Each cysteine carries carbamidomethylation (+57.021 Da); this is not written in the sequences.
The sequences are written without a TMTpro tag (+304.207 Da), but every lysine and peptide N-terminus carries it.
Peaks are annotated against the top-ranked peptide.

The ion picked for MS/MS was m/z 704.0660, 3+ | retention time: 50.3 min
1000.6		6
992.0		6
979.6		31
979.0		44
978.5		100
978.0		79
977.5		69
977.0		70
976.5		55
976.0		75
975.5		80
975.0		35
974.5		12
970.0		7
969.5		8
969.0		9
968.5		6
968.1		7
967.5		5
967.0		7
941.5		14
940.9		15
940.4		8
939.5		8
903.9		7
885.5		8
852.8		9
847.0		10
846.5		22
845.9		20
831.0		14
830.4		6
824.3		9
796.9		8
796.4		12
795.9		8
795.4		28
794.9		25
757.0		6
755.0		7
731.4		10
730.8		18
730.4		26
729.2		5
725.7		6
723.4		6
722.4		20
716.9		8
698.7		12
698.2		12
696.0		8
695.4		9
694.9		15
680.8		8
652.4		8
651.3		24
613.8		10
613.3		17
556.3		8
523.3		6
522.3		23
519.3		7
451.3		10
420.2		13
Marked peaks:
mz,ion
730.4,b7 2+
794.9,b8 2+
651.3,y3
522.3,y2
846.5,y9 2+
722.4,y4
613.3,b5 2+
694.9,b6 2+
420.2,b1
698.2,precursor-H2O 3+
451.3,y1
716.9,y7 2+
885.5,y5
652.4,y3 13C
556.3,b4 2+
519.3,b2
830.4,b9 2+
723.4,y4 13C
523.3,y2 13C
ID: DVCKNYAEAK [99%]
Chemical formula: C74[13C]21H155N17[15N]6O27S
Calculated mass: 2109.1710 Da
Cleavages seen: 9 of 9
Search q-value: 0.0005
Order not shown by the fragments: none

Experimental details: The material is from Macaca mulatta. Sample conditions: run type: fraction series; material: seminal fluid; mixed conditions: pre-THC, moderate THC, heavy THC and post-discontinuation samples plus pooled reference. Digested with trypsin. Acquisition instrument: Orbitrap Fusion. Expect fragment mass errors of up to 0.5 m/z.